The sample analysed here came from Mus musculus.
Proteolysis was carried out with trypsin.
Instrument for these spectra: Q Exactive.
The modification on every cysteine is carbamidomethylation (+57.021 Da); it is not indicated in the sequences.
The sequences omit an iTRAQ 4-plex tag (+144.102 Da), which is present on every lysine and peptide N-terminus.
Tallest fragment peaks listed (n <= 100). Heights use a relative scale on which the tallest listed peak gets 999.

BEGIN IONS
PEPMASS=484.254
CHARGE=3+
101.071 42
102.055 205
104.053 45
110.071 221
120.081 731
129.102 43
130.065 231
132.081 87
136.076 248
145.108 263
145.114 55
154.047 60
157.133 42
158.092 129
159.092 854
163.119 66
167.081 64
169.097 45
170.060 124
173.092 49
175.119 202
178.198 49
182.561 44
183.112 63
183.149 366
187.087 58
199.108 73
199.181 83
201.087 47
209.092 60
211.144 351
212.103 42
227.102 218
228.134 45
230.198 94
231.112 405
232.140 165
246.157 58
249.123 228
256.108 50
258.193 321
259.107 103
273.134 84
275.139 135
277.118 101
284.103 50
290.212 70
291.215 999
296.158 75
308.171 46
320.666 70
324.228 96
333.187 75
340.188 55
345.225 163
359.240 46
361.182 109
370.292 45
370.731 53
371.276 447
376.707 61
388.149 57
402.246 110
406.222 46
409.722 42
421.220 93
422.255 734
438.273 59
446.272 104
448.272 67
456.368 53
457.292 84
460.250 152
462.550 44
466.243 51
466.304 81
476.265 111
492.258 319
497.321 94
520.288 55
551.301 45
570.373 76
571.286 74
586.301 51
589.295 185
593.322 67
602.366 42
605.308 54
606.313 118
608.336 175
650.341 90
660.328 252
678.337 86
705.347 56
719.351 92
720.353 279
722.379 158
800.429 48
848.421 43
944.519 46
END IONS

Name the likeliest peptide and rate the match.
FEAWLAEVEGR, probability 99%

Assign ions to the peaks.
175.119 [y_1+]; 232.140 [y_2+]; 361.182 [y_3+]; 460.250 [y_4+]; 589.295 [y_5+]; 660.328 [y_6+]; 421.220 [b_2+]; 492.258 [b_3+]; 678.337 [b_4+]; 158.092 [y_1-NH3+]; 571.286 [y_5-H2O+]; 650.341 [a_4+]; 102.055 [immonium E]; 120.081 [immonium F]; 159.092 [immonium W]; 145.108 [whole tag]